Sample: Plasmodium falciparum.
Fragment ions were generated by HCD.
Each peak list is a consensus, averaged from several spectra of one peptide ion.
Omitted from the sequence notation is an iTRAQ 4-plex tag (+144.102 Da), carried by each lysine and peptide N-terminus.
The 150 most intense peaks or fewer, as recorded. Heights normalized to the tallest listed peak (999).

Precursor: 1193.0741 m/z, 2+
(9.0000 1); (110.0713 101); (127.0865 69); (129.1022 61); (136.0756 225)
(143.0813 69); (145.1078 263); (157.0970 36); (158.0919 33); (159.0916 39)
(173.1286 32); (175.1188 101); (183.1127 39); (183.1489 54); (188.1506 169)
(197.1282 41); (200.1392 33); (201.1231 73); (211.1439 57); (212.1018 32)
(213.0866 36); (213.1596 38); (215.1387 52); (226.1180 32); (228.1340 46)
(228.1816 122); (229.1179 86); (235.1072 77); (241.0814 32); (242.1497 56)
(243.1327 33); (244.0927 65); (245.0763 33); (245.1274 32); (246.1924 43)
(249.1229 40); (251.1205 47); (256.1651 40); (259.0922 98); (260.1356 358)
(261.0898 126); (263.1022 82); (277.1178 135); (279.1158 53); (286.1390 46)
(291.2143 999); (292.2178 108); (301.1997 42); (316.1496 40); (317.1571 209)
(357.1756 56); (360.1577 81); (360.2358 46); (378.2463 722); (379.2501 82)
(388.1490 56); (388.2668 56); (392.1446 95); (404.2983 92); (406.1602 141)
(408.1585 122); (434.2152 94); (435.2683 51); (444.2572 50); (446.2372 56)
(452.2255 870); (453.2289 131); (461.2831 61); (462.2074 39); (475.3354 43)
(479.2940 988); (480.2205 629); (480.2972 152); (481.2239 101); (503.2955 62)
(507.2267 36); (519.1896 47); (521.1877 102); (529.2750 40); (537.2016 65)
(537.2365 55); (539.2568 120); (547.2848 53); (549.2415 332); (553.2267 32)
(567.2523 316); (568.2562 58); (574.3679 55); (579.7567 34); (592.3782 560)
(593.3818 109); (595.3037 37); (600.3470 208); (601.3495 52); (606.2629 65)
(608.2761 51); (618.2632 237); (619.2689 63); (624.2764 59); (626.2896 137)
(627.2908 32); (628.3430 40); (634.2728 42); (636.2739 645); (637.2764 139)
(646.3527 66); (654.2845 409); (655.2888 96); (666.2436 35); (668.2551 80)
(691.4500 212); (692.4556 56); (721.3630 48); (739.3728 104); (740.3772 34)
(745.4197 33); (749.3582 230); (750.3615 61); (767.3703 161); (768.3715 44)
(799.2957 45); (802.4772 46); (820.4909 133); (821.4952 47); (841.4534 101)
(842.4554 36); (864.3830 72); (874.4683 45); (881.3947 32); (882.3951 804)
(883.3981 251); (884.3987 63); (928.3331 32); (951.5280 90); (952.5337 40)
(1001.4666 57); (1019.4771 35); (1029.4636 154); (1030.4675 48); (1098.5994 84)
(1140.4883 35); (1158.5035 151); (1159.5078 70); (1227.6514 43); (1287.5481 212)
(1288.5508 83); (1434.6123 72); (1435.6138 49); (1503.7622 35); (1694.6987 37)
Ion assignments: 136.0756 imm Y | 145.1078 cleaved tag | 173.1286 SI-CO internal | 183.1127 SI-H2O internal | 197.1282 IT-H2O internal | 201.1231 SI internal | 213.1596 VI internal | 215.1387 IT internal | 229.1179 ID internal | 235.1072 DF-CO internal | 241.0814 EE-H2O internal | 249.1229 FE-CO internal | 251.1205 FM-CO internal | 259.0922 EE internal | 260.1356 b1 | 261.0898 ME internal | 263.1022 DF internal | 277.1178 FE internal | 279.1158 FM internal | 291.2143 y1 | 292.2178 y1 isotope | 316.1496 SID internal | 317.1571 b2 | 360.1577 MEV internal | 360.2358 y2-H2O | 378.2463 y2 | 379.2501 y2 isotope | 388.1490 FEE-H2O internal | 392.1446 DFE internal | 406.1602 FEE internal | 408.1585 EFM internal | 452.2255 a3 | 453.2289 a3 isotope | 461.2831 y3-H2O | 462.2074 b3-H2O | 479.2940 y3 | 480.2205 b3 | 480.2972 y3 isotope | 481.2239 b3 isotope | 507.2267 FMEV internal | 521.1877 DFEE internal | 537.2016 EEFM internal | 539.2568 a4 | 549.2415 b4-H2O | 553.2267 FEEF internal | 567.2523 b4 | 568.2562 b4 isotope | 574.3679 y4-H2O | 592.3782 y4 | 593.3818 y4 isotope | 626.2896 a5 | 627.2908 a5 isotope | 636.2739 b5-H2O | 637.2764 b5-H2O isotope | 654.2845 b5 | 655.2888 b5 isotope | 691.4500 y5 | 692.4556 y5 isotope | 739.3728 a6 | 740.3772 a6 isotope | 749.3582 b6-H2O | 750.3615 b6-H2O isotope | 767.3703 b6 | 768.3715 b6 isotope | 802.4772 y6-H2O | 820.4909 y6 | 821.4952 y6 isotope | 864.3830 b7-H2O | 882.3951 b7 | 883.3981 b7 isotope | 884.3987 b7 2nd isotope | 951.5280 y7 | 952.5337 y7 isotope | 1001.4666 a8 | 1029.4636 b8 | 1030.4675 b8 isotope | 1098.5994 y8 | 1140.4883 b9-H2O | 1158.5035 b9 | 1159.5078 b9 isotope | 1287.5481 b10 | 1288.5508 b10 isotope | 1434.6123 b11 | 1435.6138 b11 isotope | 1503.7622 y11 | 1694.6987 b13
Proposed peptide: DGYSSIDFEEFMEVITSK [firm]
PTMs: only the fixed ones
Molecular formula: C101[13C]6H161N21[15N]2O36S
Calculated monoisotopic mass: 2384.1337 Da
Explained intensity: 79%
Bonds covered: 17 of 17